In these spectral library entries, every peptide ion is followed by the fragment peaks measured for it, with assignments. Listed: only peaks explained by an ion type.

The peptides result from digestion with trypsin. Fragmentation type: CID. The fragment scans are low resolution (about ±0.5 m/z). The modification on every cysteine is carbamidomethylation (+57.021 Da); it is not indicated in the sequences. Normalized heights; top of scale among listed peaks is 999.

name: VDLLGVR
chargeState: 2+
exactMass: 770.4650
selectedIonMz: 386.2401
mz: [157.1, 158.1, 175.1, 187.1, 215.1, 300.3, 331.3, 423.3, 424.3, 441.3, 442.4, 444.4, 445.3, 498.3, 557.4, 558.4, 672.4, 673.5]
height: [26, 40, 180, 101, 274, 52, 29, 111, 14, 216, 23, 561, 55, 27, 999, 154, 183, 34]
ann: ["y_1-H2O", "y_1-NH3", "y_1", "a_2", "b_2", "a_3", "y_3", "b_4-H2O", "b_4-H2O 13C", "b_4", "b_4 13C", "y_4", "y_4 13C", "b_5", "y_5", "y_5 13C", "y_6", "y_6 13C"]
Certainty: 0.99

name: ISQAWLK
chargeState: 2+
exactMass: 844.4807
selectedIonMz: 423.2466
mz: [129.2, 130.1, 147.1, 173.1, 201.1, 243.2, 260.3, 329.2, 446.3, 517.3, 518.3, 586.3, 627.4, 628.4, 629.4, 645.4, 646.4, 681.5, 699.5, 714.4, 732.4, 733.4]
height: [24, 42, 93, 120, 228, 21, 79, 45, 125, 412, 69, 33, 21, 81, 23, 999, 156, 29, 51, 95, 783, 130]
ann: ["y_1-H2O", "y_1-NH3", "y_1", "a_2", "b_2", "y_2-NH3", "y_2", "b_3", "y_3", "y_4", "y_4 13C", "b_5", "y_5-H2O", "y_5-NH3", "y_5-NH3 13C", "y_5", "y_5 13C", "b_6-H2O", "b_6", "y_6-H2O", "y_6", "y_6 13C"]
Certainty: 0.99